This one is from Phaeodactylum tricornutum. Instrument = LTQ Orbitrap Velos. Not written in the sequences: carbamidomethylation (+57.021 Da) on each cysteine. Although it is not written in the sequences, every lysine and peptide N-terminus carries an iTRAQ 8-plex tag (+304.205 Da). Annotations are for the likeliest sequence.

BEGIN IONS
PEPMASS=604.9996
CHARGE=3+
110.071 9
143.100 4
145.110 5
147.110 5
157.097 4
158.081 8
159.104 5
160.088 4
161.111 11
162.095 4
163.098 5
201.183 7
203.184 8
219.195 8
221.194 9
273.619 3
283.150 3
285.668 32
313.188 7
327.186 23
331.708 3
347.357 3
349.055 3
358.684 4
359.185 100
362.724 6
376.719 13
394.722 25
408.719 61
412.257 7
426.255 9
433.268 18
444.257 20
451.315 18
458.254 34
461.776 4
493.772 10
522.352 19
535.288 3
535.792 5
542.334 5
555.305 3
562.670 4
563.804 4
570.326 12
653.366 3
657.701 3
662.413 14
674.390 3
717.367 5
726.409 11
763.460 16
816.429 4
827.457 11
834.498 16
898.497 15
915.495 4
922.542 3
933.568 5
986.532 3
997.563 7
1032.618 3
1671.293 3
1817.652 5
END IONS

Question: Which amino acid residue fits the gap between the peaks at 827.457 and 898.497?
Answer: Observed 71.040, residue mass 71.037, matched to alanine (A).

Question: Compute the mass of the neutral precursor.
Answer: (m/z − 1.00728) × 3 = 1811.977 Da.

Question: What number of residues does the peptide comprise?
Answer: Number of residues: 11.

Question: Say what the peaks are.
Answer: y1 at 451.32, y2 at 522.35, y4 at 726.41, y5 at 827.46, y6 at 898.50, y7 at 997.56, b1 at 433.27, b2 at 570.33, b2^2+ at 285.67, b3 at 717.37, b3^2+ at 359.19, b4 at 816.43, b4^2+ at 408.72, b5 at 915.50, b5^2+ at 458.25, b6 at 986.53, b6^2+ at 493.77, y4-CH4SO at 662.41, y5-CH4SO at 763.46, y6-CH4SO at 834.50, y7-CH4SO at 933.57, y8-CH4SO at 1032.62, b3-CH4SO at 653.37, b6-CH4SO at 922.54, b7-H2O^2+ at 535.29, b8-H2O^2+ at 563.80, a2 at 542.33, immonium H at 110.07

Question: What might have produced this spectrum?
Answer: QHM[+15.9949]VVATGM[+15.9949]AK 0.99